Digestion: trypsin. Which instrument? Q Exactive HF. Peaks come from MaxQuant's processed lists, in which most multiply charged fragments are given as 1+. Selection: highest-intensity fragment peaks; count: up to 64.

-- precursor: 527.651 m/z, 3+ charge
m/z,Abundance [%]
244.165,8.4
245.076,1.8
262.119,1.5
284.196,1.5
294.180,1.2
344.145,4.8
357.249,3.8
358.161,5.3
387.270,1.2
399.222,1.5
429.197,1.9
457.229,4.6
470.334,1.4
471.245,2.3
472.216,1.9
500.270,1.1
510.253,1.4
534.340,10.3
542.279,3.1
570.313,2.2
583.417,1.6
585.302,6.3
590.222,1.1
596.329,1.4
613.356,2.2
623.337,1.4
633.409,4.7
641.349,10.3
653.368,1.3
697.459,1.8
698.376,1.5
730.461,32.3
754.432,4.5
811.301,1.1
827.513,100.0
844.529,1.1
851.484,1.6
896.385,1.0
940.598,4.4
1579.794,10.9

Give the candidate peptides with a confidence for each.
AIVDEILPPVFLVR
Est. probability: 99%

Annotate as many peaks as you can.
* 827.513 = y7
* 730.461 = y6
* 641.349 = b6
* 534.340 = y4
* 358.161 = internal DEI
* 344.145 = internal VDE
* 633.409 = y5
* 457.229 = internal IVDE
* 754.432 = b7
* 940.598 = y8
* 471.245 = internal DEIL
* 613.356 = a6
* 245.076 = internal DE
* 851.484 = b8
* 284.196 = b3
* 399.222 = b4
* 623.337 = b6-H2O
* 510.253 = b5-H2O
* 294.180 = internal PPV
* 387.270 = y3

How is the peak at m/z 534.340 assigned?
m/z: 534.340 | Ion: y4 | Description: the last 4 residues (FLVR), charge 1+